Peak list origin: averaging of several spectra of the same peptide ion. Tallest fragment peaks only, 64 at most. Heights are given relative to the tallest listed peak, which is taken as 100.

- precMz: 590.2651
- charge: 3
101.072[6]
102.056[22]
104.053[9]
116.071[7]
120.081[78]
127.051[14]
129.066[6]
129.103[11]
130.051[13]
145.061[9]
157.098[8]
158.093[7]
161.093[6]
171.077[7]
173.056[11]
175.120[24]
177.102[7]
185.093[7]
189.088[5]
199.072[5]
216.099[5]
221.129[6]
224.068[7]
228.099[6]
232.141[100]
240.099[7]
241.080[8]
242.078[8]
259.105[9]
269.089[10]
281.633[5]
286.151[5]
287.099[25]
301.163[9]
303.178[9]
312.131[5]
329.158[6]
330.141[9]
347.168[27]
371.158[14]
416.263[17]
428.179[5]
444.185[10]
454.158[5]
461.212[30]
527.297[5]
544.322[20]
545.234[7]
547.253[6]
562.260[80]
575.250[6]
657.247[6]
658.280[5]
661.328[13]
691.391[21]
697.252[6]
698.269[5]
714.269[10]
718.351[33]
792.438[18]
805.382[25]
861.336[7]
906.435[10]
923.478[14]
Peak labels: y1+ +R 175.120, y2+ +Q 303.178, y3+ +I 416.263, y4+ +Q 544.322, y5+ +F 691.391, y6+ +T 792.438, y7+ +M 923.478, y13+++ 547.253, b1+ +[Acetyl]-S 130.051, y1-NH3+ 158.093, y2-NH3+ 286.151, y4-NH3+ 527.297, b2-H2O+ 241.080, a1+ 102.056, imm. Q 101.072, imm. M 104.053, imm. F 120.081
Peptide: [Acetyl]-SEQNN[Deamidated]TEMTFQIQR
P(correct): 50%
Could also be: [Acetyl]-SEQN[Deamidated]NTEMTFQIQR - 45%
The fragments leave the site open.

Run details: Species: Escherichia coli. Fragmented by HCD.